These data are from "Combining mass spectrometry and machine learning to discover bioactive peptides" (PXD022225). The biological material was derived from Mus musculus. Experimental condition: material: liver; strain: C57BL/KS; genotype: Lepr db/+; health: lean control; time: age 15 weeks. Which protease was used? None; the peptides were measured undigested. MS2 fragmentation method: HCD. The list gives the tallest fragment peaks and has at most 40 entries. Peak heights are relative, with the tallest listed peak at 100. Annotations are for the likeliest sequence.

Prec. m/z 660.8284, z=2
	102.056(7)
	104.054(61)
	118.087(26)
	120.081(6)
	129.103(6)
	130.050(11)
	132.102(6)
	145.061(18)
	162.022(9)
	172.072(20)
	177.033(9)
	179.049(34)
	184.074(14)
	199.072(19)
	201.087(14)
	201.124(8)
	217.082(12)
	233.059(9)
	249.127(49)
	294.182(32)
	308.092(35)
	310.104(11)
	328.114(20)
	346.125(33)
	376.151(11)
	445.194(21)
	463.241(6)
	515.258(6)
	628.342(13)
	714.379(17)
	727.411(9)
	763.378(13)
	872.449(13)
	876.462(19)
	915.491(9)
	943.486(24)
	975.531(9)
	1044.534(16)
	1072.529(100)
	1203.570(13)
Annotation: 1072.529 [b10+], 104.054 [Imm-M], 249.127 [y2+], 346.125 [b3+], 118.087 [y1+], 943.486 [b9+], 445.194 [b4+], 328.114 [b3-H2O+], 876.462 [y8+], 199.072 [b2-H2O+], 714.379 [b6+], 1044.534 [a10+], 201.087 [int(AE)], 1203.570 [b11+], 872.449 [b8+], 763.378 [y7+], 217.082 [b2+], 130.050 [b1+], 975.531 [y9+], 915.491 [a9+], 102.056 [a1+], 463.241 [b9-H2O++]
Suggested sequence: (+42.01)-SSEVIRGTAEMV [0.99]
Calculated monoisotopic mass: 1319.6391 Da
Share of listed intensity explained: 67%
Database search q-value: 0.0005
From protein: Asparagine--tRNA ligase, cytoplasmic (Nars1, Q8BP47)
Position in protein: 2-13
Measured neutral mass: 1319.642 Da
Order not fixed by the main ion series: G7-T8